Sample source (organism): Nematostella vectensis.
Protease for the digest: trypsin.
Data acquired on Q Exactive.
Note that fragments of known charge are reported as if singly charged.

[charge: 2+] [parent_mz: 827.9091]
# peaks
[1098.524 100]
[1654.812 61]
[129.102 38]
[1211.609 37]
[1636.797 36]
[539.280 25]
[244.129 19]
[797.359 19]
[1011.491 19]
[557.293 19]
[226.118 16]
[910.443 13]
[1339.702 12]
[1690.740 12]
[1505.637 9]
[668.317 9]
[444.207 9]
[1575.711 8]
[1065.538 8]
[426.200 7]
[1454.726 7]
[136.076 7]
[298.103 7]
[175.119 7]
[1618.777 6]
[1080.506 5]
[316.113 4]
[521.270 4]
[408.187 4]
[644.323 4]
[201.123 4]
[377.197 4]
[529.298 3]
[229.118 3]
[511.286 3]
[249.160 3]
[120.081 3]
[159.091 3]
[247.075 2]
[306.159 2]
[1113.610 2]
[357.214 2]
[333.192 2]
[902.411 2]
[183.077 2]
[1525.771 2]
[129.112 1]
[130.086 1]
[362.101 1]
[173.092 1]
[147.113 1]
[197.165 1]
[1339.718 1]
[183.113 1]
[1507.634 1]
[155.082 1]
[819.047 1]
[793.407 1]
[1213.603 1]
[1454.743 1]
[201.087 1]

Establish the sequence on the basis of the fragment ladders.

The precursor's neutral mass is 1653.804 Da, given m/z 827.9091 and charge 2+.

y ladder as read from the C-terminus, with water plus a proton (19.018) as the base:
y1 175.119: +156.101 = R
y2 306.159: +131.040 = M
y3 377.197: +71.038 = A
y5 668.317: +291.120 = a gap (could be Q + Y, in either order)
y6 797.359: +129.042 = E
y7 910.443: +113.084 = L/I
y8 1011.491: +101.048 = T
y9 1098.524: +87.033 = S
y10 1211.609: +113.085 = L/I
y11 1339.702: +128.093 = K
y12 1454.726: +115.024 = D
y13 1525.771: +71.045 = A
Step from the final y ion to the whole peptide (MH+): 129.04 = E

b series read N-terminus first; origin at a proton (1.007):
b2 201.087: +200.080 = a gap (could be A + E, in either order)
b3 316.113: +115.026 = D
b4 444.207: +128.094 = K
b5 557.293: +113.086 = L/I
b6 644.323: +87.030 = S

Putting the steps together: EADKLSTLE<291.120>AMR. This is not a full sequence. Read L as L or I.

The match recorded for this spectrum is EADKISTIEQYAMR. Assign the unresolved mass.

Gap 291.120 -> QY (291.122)
Whole peptide: calculated 1653.803 Da, measured 1653.804.

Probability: 99%
Identified fragments: 129.112 = R immonium | 136.076 = Y immonium | 173.092 = a2 | 175.119 = y1 | 183.077 = b2-18 | 183.113 = IS-18 internal | 201.087 = b2 | 201.123 = IS internal | 244.129 = DK internal | 298.103 = b3-18 | 306.159 = y2 | 316.113 = b3 | 357.214 = DKI internal | 377.197 = y3 | 426.200 = b4-18 | 444.207 = b4 | 529.298 = a5 | 539.280 = b5-18 | 557.293 = b5 | 644.323 = b6 | 668.317 = y5 | 797.359 = y6 | 910.443 = y7 | 1011.491 = y8 | 1080.506 = y9-18 | 1098.524 = y9 | 1211.609 = y10 | 1339.702 = y11 | 1454.726 = y12 | 1525.771 = y13 | 1654.812 = p